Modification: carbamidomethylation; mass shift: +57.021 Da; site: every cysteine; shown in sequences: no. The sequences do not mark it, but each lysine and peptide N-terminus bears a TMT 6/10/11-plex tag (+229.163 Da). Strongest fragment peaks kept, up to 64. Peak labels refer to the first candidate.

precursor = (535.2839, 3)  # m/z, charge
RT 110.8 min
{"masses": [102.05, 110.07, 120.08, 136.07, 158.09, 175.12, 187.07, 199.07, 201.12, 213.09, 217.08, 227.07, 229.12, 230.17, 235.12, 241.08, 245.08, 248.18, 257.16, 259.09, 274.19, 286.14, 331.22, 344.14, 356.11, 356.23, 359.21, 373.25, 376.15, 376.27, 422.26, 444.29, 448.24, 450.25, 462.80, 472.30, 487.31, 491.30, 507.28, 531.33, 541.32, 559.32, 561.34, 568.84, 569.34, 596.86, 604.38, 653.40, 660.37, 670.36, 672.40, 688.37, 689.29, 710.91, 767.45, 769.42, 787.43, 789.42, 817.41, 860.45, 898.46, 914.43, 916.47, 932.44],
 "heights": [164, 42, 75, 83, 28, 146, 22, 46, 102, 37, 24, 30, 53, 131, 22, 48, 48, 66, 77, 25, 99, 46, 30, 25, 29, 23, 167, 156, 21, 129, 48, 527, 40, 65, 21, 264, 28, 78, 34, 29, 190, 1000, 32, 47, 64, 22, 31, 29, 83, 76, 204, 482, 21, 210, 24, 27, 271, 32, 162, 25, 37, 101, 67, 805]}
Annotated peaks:
- y_1 +R, 175.12
- y_2 +V, 274.19
- y_3 +V, 373.25
- y_4 +A, 444.29
- y_6 +LD, 672.40
- y_7 +D, 787.43
- y_8 +E, 916.47
- b_1 +E, 359.21
- b_2 +L, 472.30
- b_4 +SE, 688.37
- b_5 +E, 817.41
- b_6 +D, 932.44
- y_1-17, 158.09
- y_2-17, 257.16
- y_3-17, 356.23
- y_7-18, 769.42
- y_8-18, 898.46
- b_3-18, 541.32
- b_4-18, 670.36
- b_6-18, 914.43
- a_1, 331.22
- a_3, 531.33
- a_4, 660.37
- a_5, 789.42
- int. DA, 187.07
- int. SE-18, 199.07
- int. LS, 201.12
- int. SE, 217.08
- int. ED-18, 227.07
- int. DL, 229.12
- int. EE-18, 241.08
- int. ED, 245.08
- int. EE, 259.09
- int. DAV, 286.14
- int. DLD, 344.14
- immonium E, 102.05
- whole tag, 230.17
Candidate sequences:
1) ELSEEDLDAVVR (99%)
Formula: C65[13C]4H115N16[15N]O26; Theoretical neutral mass: 1602.8304 Da; Matched intensity: 68%; Organism: Felis catus; Observed mass: 1602.830 Da; Stretches of unproven order: S3-E4, L7-D8

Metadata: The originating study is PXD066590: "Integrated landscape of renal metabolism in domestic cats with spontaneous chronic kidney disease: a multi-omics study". Taxonomy: Felis catus. Experimental condition: material: kidney cortex. The protein sample was treated with trypsin for digestion. For these measurements the instrument was Orbitrap Fusion Lumos.